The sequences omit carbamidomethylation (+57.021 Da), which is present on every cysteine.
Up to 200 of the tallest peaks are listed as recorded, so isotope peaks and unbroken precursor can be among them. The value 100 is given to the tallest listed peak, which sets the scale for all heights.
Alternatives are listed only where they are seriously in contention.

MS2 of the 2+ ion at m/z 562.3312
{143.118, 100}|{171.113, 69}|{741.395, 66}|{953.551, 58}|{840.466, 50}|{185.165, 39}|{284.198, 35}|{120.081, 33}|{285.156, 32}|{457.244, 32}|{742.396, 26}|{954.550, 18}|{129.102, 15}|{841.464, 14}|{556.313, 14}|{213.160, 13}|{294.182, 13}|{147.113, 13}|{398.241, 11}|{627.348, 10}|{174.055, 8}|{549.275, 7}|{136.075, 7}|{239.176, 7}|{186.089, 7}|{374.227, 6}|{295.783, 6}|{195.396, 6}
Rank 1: AVLVNAVYFK (prob. 0.99)
Formula: C55H86N12O13; Calculated monoisotopic mass: 1122.6437 Da; Intensity explained: 94%; Cleavages seen: 8 of 9; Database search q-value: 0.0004; Taxon: Hypsibius exemplaris; Order not fixed by the main ion series: A1-V2
Fragment matches:
| m/z | ion |
|---|---|
| 143.118 | a2 |
| 171.113 | b2 |
| 741.395 | y6 |
| 953.551 | y8 |
| 840.466 | y7 |
| 185.165 | internal VL-CO |
| 284.198 | b3 |
| 120.081 | Imm-F |
| 285.156 | internal VNA |
| 457.244 | y3 |
| 742.396 | y6 M+1 |
| 954.550 | y8 M+1 |
| 129.102 | y1-H2O |
| 841.464 | y7 M+1 |
| 556.313 | y4 |
| 213.160 | internal VL |
| 294.182 | y2 |
| 147.113 | y1 |
| 398.241 | internal LVNA |
| 627.348 | y5 |
| 136.075 | Imm-Y |
| 186.089 | internal NA |

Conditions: The study's record names Ramazzottius varieornatus and Hypsibius exemplaris. The sample: material: storage cells; treatment: starved 48 h. Digestion: trypsin. Measured on Orbitrap Exploris 480 (HCD).